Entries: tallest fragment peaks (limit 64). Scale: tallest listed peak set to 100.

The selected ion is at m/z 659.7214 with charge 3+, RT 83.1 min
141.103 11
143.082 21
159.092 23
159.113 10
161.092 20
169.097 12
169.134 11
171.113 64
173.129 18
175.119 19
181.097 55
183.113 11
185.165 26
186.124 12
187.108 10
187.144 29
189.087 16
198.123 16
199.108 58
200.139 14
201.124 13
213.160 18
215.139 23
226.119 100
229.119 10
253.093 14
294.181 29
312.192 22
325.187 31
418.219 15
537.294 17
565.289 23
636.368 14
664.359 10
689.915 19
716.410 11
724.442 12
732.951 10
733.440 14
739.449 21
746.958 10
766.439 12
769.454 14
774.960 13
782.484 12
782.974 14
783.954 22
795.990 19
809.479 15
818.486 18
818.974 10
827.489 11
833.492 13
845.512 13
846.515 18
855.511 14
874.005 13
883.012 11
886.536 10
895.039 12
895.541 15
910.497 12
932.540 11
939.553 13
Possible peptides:
- ELVWAIGKLTDIARHVR [65%]
- another sequence or form [35%]
Labelled peaks:
141.103 11 none
143.082 21 none
159.092 23 immonium W
159.113 10 none
161.092 20 none
169.097 12 none
169.134 11 none
171.113 64 none
173.129 18 none
175.119 19 y1
181.097 55 none
183.113 11 none
185.165 26 none
186.124 12 none
187.108 10 none
187.144 29 none
189.087 16 none
198.123 16 none
199.108 58 none
200.139 14 none
201.124 13 none
213.160 18 none
215.139 23 a2
226.119 100 none
229.119 10 none
253.093 14 none
294.181 29 none
312.192 22 none
325.187 31 none
418.219 15 none
537.294 17 none
565.289 23 none
636.368 14 none
664.359 10 none
689.915 19 y12++
716.410 11 none
724.442 12 none
732.951 10 none
733.440 14 none
739.449 21 none
746.958 10 none
766.439 12 none
769.454 14 none
774.960 13 b14-H2O++
782.484 12 none
782.974 14 none
783.954 22 b14++
795.990 19 none
809.479 15 y14-H2O++
818.486 18 y14++
818.974 10 none
827.489 11 none
833.492 13 none
845.512 13 none
846.515 18 none
855.511 14 none
874.005 13 none
883.012 11 none
886.536 10 none
895.039 12 none
895.541 15 none
910.497 12 none
932.540 11 none
939.553 13 none

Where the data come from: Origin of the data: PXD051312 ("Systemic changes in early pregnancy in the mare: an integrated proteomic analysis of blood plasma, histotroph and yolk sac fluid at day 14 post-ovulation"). The sample was taken from Equus caballus. Digestion was done with trypsin. Precursor fragmentation: HCD.